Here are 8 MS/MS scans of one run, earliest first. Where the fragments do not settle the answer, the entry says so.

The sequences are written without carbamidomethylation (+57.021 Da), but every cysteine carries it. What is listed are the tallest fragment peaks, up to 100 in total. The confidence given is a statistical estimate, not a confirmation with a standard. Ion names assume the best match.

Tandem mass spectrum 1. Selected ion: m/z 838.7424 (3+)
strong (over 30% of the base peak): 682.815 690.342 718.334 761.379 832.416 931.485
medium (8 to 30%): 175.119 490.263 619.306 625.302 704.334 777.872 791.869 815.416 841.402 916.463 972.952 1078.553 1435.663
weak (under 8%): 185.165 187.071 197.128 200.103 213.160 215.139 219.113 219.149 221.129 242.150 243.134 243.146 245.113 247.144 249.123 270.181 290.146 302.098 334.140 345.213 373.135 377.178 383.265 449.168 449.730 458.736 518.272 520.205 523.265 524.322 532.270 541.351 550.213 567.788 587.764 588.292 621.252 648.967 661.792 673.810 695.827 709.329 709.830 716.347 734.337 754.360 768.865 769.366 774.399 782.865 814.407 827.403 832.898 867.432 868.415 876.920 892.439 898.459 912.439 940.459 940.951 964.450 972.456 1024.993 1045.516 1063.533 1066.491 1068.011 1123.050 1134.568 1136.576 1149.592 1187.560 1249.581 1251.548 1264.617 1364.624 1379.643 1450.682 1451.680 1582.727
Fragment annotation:
175.12 y1
290.15 y2
377.18 y3
490.26 y4
619.31 y5
690.34 y6
761.38 y7
832.42 y8
931.49 y9
1078.55 y10
1149.59 y11
1264.62 y12
1379.64 y13
1450.68 y14
243.13 b2
588.29 b5
716.35 b6
815.42 b7
916.46 b8
458.74 b8^2
1063.53 b9
532.27 b9^2
1134.57 b10
567.79 b10^2
625.30 b11^2
1364.62 b12
682.82 b12^2
1435.66 b13
718.33 b13^2
1582.73 b14
791.87 b14^2
841.40 b15^2
876.92 b16^2
912.44 b17^2
814.41 y8-H2O
898.46 b8-H2O
449.73 b8-H2O^2
1045.52 b9-H2O
523.27 b9-H2O^2
673.81 b12-H2O^2
709.33 b13-H2O^2
782.87 b14-H2O^2
868.42 b16-NH3^2
215.14 a2
187.07 AD internal
219.11 FA internal
219.15 FV-CO internal
221.13 TF-CO internal
242.15 VAA internal
247.14 FV internal
249.12 TF internal
302.10 ADD internal
334.14 FAD internal
373.14 ADDA internal
449.17 FADD internal
709.83 b13-H2O^2 isotope
1451.68 y14 isotope
Call: LEAHHQVTFADDAFVAAAELSDR picked at isotope +1, probability 99%

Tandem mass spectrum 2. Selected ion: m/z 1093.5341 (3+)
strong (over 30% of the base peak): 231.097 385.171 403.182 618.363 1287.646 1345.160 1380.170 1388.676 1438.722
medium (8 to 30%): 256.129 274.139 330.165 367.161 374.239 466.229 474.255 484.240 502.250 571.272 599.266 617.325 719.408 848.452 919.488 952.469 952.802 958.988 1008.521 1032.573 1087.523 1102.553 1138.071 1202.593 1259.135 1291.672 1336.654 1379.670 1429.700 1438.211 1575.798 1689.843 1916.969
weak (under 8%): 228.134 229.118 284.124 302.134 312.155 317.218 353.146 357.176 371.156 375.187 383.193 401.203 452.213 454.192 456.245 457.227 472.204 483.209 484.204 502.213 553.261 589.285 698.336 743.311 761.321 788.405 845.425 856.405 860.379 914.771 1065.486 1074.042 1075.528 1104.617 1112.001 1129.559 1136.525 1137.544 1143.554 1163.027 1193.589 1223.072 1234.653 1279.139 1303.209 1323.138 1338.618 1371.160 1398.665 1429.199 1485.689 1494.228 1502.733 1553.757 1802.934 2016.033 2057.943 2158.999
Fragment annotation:
317.22 y3
374.24 y4
618.36 y6
719.41 y7
848.45 y8
919.49 y9
1032.57 y10
1234.65 y12
1291.67 y13
1575.80 y15
788.41 y15^2
1689.84 y16
845.43 y16^2
1802.93 y17
1916.97 y18
958.99 y18^2
2016.03 y19
1008.52 y19^2
1074.04 y20^2
1102.55 y21^2
1138.07 y22^2
1202.59 y23^2
1259.14 y24^2
1287.65 y25^2
1345.16 y26^2
1388.68 y27^2
1438.21 y28^2
1502.73 y29^2
274.14 b3
403.18 b4
502.25 b5
589.29 b6
1129.56 y22-NH3^2
1193.59 y23-H2O^2
1279.14 y25-NH3^2
1336.65 y26-NH3^2
1379.67 y27-H2O^2
1380.17 y27-NH3^2
1429.20 y28-H2O^2
1429.70 y28-NH3^2
1494.23 y29-NH3^2
256.13 b3-H2O
385.17 b4-H2O
484.24 b5-H2O
571.27 b6-H2O
856.41 b9-H2O
375.19 a4
474.26 a5
1087.52 precursor-NH3^3
228.13 NI internal
229.12 EV internal
231.10 TE internal
284.12 ATE-H2O internal
302.13 ATE internal
312.16 TEV-H2O internal
330.17 TEV internal
401.20 ATEV internal
1438.72 y28^2 isotope
Call: TATEVSN[Deamidated]GLEAGMVNINHFGMALAETPFGGIK picked at isotope +1, probability 90%

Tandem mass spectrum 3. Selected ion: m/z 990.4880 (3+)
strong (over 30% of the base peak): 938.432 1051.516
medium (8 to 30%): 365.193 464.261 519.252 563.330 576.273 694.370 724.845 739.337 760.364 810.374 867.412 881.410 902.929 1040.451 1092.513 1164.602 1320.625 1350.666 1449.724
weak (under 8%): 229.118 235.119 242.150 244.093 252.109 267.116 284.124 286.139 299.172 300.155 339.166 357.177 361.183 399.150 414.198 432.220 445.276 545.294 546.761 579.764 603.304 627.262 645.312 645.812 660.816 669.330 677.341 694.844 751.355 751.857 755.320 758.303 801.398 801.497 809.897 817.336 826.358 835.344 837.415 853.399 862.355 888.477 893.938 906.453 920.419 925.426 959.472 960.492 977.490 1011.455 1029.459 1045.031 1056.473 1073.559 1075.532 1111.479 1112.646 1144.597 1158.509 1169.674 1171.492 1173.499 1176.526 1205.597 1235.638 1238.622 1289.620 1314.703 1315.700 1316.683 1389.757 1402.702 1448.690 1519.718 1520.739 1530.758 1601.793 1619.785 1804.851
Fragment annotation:
361.18 y3
432.22 y4
519.25 y5
576.27 y6
739.34 y7
810.37 y8
881.41 y9
938.43 y10
1051.52 y11
1164.60 y12
1235.64 y13
1350.67 y14
1449.72 y15
252.11 b2
365.19 b3
464.26 b4
563.33 b5
694.37 b6
906.45 b8
977.49 b9
1092.51 b10
546.76 b10^2
1205.60 b11
603.30 b11^2
1320.63 b12
660.82 b12^2
1448.69 b13
724.85 b13^2
1519.72 b14
760.36 b14^2
809.90 b15^2
867.41 b16^2
1804.85 b17
902.93 b17^2
959.47 b18^2
920.42 y10-H2O
677.34 b6-NH3
751.36 b14-H2O^2
751.86 b14-NH3^2
229.12 DL internal
242.15 IGA internal
244.09 DQ internal
284.12 PDA internal
286.14 AVD internal
299.17 QAV internal
300.16 ADL internal
357.18 LDQ internal
399.15 PDAD internal
414.20 DQAV internal
627.26 PDADLD internal
Call: NHLVVMPDADLDQAVDALIGAAYGSAGER picked at isotope +1, probability 99%

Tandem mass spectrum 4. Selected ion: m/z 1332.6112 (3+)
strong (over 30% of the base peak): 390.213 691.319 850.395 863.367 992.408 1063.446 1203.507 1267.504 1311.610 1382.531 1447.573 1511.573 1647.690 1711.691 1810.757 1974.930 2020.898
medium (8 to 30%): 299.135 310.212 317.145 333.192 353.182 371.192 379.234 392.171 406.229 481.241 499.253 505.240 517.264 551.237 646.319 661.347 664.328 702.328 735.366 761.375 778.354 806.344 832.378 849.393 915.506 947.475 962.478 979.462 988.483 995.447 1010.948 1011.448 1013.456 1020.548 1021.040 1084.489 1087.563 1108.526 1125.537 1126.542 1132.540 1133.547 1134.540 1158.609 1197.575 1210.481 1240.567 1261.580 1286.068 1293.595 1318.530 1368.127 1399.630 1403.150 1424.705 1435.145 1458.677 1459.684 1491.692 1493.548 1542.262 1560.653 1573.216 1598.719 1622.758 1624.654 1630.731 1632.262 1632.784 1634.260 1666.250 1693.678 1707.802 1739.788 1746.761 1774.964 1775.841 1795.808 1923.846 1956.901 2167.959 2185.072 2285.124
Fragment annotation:
333.19 y2
390.21 y3
505.24 y4
691.32 y5
806.34 y6
863.37 y7
992.41 y8
1063.45 y9
1210.48 y10
1267.50 y11
1382.53 y12
1511.57 y13
1624.65 y14
1711.69 y15
1810.76 y16
1923.85 y17
2020.90 y18
1010.95 y18^2
2167.96 y19
1084.49 y19^2
1286.07 y22^2
1399.63 y24^2
1435.15 y25^2
1491.69 y26^2
1573.22 y27^2
1630.73 y28^2
1666.25 y29^2
1739.79 y30^2
517.26 b5
664.33 b6
735.37 b7
850.40 b8
1013.46 b9
1126.54 b10
1197.58 b11
1311.61 b12
1424.71 b13
1974.93 b17
2185.07 b19
1203.51 y11-CH4SO
1318.53 y12-CH4SO
1447.57 y13-CH4SO
1493.55 y13-H2O
1560.65 y14-CH4SO
1647.69 y15-CH4SO
1693.68 y15-H2O
1746.76 y16-CH4SO
1403.15 y25-CH4SO^2
1459.68 y26-CH4SO^2
1634.26 y29-CH4SO^2
371.19 b4-H2O
499.25 b5-H2O
646.32 b6-H2O
832.38 b8-H2O
995.45 b9-H2O
1108.53 b10-H2O
1956.90 b17-H2O
979.46 b17-NH3^2
299.14 STQ-H2O internal
310.21 PIV internal
317.15 STQ internal
1011.45 y18^2 isotope
Call: LSSTQFADYLANLCDKFPIVSIEDGM[Oxidation]AEGDWDGWK picked at isotope +1, probability 99%

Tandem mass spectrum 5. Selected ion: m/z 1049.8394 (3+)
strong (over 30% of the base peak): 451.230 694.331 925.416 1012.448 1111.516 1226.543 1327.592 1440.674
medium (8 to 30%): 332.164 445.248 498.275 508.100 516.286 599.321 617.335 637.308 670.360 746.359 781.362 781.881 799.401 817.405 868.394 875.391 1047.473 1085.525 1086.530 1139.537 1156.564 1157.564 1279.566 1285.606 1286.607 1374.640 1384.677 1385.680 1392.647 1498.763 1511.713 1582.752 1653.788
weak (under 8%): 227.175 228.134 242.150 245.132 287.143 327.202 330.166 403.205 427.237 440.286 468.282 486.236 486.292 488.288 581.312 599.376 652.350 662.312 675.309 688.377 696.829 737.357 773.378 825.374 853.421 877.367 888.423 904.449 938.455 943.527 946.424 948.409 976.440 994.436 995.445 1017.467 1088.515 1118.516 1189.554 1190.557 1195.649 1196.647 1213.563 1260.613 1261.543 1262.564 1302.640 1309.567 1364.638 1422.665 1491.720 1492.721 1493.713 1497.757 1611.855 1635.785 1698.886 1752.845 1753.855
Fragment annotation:
451.23 y3
637.31 y4
694.33 y5
781.36 y6
868.39 y7
925.42 y8
1012.45 y9
1111.52 y10
1226.54 y11
1327.59 y12
1440.67 y13
1511.71 y14
1582.75 y15
1653.79 y16
1752.85 y17
938.46 y28^3
332.16 b3
445.25 b4
516.29 b5
617.34 b6
817.41 b8
904.45 b9
1279.57 b13
1392.65 b14
1491.72 b15
994.44 y9-H2O
1422.67 y13-H2O
1493.71 y14-H2O
1635.79 y16-H2O
427.24 b4-H2O
498.28 b5-H2O
599.32 b6-H2O
670.36 b7-H2O
799.40 b8-H2O
1374.64 b14-H2O
488.29 a5
228.13 GGL internal
242.15 VAA internal
245.13 LM internal
327.20 GGLV internal
330.17 ITD internal
995.45 y9-H2O isotope
1492.72 b15 isotope
1753.86 y17 isotope
Call: SLMLATAESCTGGLVAAAITDVSGSSGWFER picked at isotope +3, probability 99%

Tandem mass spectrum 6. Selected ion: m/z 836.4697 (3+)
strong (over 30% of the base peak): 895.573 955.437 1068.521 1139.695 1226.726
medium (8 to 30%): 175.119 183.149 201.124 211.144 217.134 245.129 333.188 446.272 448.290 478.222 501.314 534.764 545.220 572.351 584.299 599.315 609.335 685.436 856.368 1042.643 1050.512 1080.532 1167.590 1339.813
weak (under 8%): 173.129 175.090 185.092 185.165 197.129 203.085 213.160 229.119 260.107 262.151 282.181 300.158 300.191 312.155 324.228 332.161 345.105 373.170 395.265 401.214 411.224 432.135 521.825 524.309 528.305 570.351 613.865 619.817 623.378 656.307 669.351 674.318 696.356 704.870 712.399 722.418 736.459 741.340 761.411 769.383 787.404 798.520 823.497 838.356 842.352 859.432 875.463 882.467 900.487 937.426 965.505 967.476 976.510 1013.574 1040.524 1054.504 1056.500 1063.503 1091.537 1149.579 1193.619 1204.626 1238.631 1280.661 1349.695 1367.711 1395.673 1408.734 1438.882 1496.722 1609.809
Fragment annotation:
175.12 y1
1226.73 y10
613.87 y10^2
1339.81 y11
1438.88 y12
1068.52 b10
1167.59 b11
1280.66 b12
1050.51 b10-H2O
1149.58 b11-H2O
1040.52 a10
Call: NLAGVGVM[Oxidation]FYVLLALRAELRQ[Deamidated]R picked at isotope +1, probability 30% / another sequence or form, probability 70%

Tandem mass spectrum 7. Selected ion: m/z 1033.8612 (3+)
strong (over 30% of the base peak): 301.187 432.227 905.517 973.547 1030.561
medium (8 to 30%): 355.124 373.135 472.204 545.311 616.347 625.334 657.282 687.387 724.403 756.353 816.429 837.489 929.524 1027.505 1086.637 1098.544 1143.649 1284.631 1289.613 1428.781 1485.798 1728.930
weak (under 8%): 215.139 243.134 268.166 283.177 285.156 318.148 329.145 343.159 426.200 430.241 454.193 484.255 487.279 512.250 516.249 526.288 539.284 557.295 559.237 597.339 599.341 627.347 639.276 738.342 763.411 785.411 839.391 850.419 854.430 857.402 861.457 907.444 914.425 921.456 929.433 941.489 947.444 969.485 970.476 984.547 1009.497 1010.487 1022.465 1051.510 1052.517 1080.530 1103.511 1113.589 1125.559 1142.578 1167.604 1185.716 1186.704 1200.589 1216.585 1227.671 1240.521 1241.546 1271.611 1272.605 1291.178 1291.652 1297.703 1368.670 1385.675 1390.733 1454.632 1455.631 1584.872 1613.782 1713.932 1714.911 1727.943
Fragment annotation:
301.19 y3
432.23 y4
545.31 y5
616.35 y6
687.39 y7
816.43 y8
929.52 y9
1030.56 y10
1143.65 y11
1428.78 y14
1485.80 y15
1584.87 y16
373.14 b3
472.20 b4
657.28 b6
756.35 b7
857.40 b8
914.43 b9
1027.51 b10
1098.54 b11
1284.63 b12
1385.68 b13
1613.78 b15
283.18 y3-H2O
355.12 b3-H2O
454.19 b4-H2O
639.28 b6-H2O
738.34 b7-H2O
839.39 b8-H2O
1009.50 b10-H2O
1010.49 b10-NH3
1080.53 b11-H2O
215.14 LT internal
243.13 IE internal
285.16 VGQ internal
329.15 VGGD internal
343.16 NQ[Deamidated]V internal
516.25 WTEV internal
Call: ENQ[Deamidated]VGQVTGLAWTEVGGDLLTIEAAIMPGK picked at isotope +1, probability 90%

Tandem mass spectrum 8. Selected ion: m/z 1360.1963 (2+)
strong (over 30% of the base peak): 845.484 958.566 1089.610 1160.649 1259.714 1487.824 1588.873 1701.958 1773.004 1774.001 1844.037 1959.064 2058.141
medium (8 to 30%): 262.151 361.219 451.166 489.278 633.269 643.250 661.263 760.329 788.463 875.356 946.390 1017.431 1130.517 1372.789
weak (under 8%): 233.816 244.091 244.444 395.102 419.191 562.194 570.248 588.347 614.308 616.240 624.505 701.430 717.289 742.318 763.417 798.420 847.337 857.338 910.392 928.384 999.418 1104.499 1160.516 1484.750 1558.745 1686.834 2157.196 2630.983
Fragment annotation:
262.15 y2
361.22 y3
489.28 y4
588.35 y5
701.43 y6
788.46 y7
845.48 y8
958.57 y9
1089.61 y10
1160.65 y11
1259.71 y12
1372.79 y13
1487.82 y14
1588.87 y15
1701.96 y16
1773.00 y17
1844.04 y18
1959.06 y19
2058.14 y20
2157.20 y21
562.19 b6
661.26 b7
760.33 b8
875.36 b9
946.39 b10
1017.43 b11
1130.52 b12
1558.75 b16
643.25 b7-H2O
742.32 b8-H2O
857.34 b9-H2O
928.38 b10-H2O
999.42 b11-H2O
633.27 a7
244.09 GEG internal
1774.00 y17 isotope
Call: ASGEGCVVDAAITDIVAMLGSLVQVSR picked at isotope +1, probability 99%

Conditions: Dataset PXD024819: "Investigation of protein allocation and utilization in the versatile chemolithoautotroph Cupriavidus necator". Species: Cupriavidus necator H16. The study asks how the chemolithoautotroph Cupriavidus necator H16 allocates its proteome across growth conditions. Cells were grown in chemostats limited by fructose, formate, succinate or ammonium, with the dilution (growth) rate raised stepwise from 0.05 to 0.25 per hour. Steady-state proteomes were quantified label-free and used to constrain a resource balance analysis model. The sample: strain: H16 (DSM 428); genome: GCA_000009285.2; material: whole cells; setting: chemostat steady state; medium: minimal medium, ammonium limitation (fructose carbon source); dilution rate: 0.25 per hour. Enzyme used for proteolysis: trypsin. The peptide ions were fragmented by HCD; the mass spectrometer was Q Exactive HF.